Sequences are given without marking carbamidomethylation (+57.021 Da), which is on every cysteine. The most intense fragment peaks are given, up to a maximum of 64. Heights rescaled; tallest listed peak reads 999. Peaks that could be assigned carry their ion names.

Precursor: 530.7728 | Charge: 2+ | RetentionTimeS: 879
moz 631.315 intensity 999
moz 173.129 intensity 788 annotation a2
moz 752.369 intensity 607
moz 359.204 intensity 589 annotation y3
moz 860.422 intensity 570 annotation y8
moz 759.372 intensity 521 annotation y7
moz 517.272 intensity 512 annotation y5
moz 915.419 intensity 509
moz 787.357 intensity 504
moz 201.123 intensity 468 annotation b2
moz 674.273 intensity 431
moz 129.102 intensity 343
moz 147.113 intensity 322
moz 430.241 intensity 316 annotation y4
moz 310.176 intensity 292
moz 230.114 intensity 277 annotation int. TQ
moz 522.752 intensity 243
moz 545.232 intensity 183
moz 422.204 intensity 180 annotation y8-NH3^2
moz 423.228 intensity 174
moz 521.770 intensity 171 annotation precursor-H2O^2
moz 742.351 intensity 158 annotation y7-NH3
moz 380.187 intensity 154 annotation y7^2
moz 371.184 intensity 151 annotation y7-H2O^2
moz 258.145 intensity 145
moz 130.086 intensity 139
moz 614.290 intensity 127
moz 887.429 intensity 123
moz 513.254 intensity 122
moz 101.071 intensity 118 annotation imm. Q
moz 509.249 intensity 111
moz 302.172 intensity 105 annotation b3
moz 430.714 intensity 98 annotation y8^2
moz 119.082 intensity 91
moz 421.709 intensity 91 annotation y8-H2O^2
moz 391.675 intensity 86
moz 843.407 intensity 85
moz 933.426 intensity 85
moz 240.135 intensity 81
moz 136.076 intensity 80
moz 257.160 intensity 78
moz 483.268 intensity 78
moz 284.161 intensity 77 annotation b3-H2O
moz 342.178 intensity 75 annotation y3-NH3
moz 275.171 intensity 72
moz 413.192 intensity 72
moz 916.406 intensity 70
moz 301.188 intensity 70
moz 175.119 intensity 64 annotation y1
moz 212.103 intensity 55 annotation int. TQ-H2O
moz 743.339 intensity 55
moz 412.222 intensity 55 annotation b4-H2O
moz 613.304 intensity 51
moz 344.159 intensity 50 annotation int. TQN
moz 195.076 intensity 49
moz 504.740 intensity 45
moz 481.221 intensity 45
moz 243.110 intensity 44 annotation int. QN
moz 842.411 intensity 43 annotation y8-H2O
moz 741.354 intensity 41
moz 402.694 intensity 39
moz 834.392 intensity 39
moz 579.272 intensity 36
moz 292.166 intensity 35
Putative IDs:
1) SLTQNSAPSR (99%)
PTMs: none | Chemical formula: C42H73N15O17 | Monoisotopic mass: 1059.5309 Da | Precursor mass error: +0.2 ppm | Bonds covered: 6 of 9

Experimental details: Sample details: run type: standard. Fragment ions were generated by HCD. The peptides are synthetic standards.